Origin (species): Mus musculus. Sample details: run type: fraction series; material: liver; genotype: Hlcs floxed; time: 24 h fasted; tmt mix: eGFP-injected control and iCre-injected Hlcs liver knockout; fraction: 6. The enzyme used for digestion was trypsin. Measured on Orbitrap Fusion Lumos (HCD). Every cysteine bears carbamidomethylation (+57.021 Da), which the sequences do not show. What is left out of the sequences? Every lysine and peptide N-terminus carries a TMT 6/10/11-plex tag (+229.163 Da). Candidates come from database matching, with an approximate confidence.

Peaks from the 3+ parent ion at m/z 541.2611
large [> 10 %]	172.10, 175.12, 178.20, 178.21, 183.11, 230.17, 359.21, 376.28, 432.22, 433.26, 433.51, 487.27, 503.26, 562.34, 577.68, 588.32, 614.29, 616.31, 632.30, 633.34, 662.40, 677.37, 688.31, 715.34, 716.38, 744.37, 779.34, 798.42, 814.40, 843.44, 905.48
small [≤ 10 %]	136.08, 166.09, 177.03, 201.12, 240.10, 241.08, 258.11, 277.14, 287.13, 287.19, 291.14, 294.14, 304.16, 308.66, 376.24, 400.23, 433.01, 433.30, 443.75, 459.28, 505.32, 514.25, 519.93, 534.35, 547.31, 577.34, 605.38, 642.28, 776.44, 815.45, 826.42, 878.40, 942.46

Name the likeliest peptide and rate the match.
EQEQVM(+15.99)EAQER
Reliability: 0.99

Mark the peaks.
b4 (744.37), b3 (616.31), y6-CH4SO (715.34), b2 (487.27), y5 (632.30), y4 (503.26), y7-CH4SO (814.40), y6 (779.34), y1 (175.12), a4 (716.38), b1 (359.21), a3 (588.32), b5 (843.44), tag ion (230.17), y5-H2O (614.29), y3 (432.22), a2 (459.28), internal-QE-H2O (240.10), y7 (878.40), y2 (304.16), b5-NH3 (826.42), parent-CH4SO(3+) (519.93), y2-NH3 (287.13), y8-CH4SO (942.46), a5 (815.45), internal-QE (258.11)

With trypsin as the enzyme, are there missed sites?
Missed cleavages: none.

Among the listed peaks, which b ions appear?
b1, b2, b3, b4 and b5.

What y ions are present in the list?
y1, y2, y3, y4, y5, y6 and y7.

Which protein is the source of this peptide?
Guanylate-binding protein 3 (Gbp3, Q61107), residues 505 to 515.